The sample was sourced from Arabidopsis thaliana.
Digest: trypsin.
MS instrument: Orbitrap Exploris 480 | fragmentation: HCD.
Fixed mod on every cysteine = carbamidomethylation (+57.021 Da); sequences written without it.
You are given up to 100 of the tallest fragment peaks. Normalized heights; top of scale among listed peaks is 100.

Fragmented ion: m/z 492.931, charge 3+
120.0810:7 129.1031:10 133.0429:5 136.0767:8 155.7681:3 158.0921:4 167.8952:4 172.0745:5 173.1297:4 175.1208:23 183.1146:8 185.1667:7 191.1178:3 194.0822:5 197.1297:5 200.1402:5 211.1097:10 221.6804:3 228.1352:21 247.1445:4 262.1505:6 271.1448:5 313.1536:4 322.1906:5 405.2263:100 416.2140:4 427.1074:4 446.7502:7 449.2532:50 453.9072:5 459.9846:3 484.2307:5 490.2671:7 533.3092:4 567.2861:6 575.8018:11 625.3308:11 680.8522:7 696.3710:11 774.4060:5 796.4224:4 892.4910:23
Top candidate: VQVGNSPVYKTER, near certain
Modified residues: none
Formula: C64H105N19O21
Calculated monoisotopic mass: 1475.7732 Da
Share of listed intensity explained: 37%
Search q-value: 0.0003
Residues the ladder does not order: V1-Q2, G4-N5, P7-V8, K10-E12
Explained peaks: 175.12 y1 +R, 533.31 y4 +KTE, 696.37 y5 +Y, 892.49 y7 +PV, 446.75 y7(2+), 490.27 y8(2+) +S, 575.80 y10(2+) +GN, 625.33 y11(2+) +V, 228.14 b2 +VQ, 158.09 y1-NH3, 680.85 y12-NH3(2+), 211.11 b2-NH3, 567.29 b6-H2O, 200.14 a2, 136.08 Y immonium